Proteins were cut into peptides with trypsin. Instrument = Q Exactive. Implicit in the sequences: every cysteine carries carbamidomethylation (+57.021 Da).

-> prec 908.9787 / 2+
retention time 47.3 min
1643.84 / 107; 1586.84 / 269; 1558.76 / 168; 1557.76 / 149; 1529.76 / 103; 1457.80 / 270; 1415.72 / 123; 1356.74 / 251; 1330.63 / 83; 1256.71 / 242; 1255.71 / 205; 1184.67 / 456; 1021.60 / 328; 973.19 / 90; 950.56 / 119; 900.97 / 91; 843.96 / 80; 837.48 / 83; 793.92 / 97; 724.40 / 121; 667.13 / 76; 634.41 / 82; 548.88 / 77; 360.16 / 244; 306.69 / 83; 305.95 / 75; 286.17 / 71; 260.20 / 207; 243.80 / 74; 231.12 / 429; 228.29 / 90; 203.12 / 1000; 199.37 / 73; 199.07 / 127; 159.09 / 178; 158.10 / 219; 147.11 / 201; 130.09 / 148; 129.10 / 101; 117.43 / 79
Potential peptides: no peptide assigned